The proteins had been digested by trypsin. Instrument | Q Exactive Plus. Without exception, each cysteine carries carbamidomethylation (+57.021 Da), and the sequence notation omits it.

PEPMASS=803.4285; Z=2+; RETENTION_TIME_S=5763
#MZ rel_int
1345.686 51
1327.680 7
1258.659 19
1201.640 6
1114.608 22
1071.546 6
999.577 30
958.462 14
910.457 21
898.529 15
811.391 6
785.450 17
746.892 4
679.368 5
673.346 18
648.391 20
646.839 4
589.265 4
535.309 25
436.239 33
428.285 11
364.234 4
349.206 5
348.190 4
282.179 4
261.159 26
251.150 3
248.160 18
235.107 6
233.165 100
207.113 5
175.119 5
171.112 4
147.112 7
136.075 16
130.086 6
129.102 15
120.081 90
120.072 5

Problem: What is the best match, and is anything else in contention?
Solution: LFSGSN(+0.98)TLHLVSTTK
Reliability: near certain, 99%
Also possible: none found

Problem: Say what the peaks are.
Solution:
imm. F 120.081
y1-H2O+ 129.102
y1-NH3+ 130.086
y1+ 147.112
int FS-CO 207.113
a2+ 233.165
int FS 235.107
y2+ 248.160
int LH 251.150
b2+ 261.159
b3+ 348.190
y3+ 349.206
int LHL 364.234
y4+ 436.239
y5+ 535.309
b6-H2O+ 589.265
y6+ 648.391
y13++ 673.346
y14++ 746.892
y7+ 785.450
y8+ 898.529
b9+ 958.462
y9+ 999.577
b10+ 1071.546
y10+ 1114.608
y11+ 1201.640
y12+ 1258.659
y13-H2O+ 1327.680
y13+ 1345.686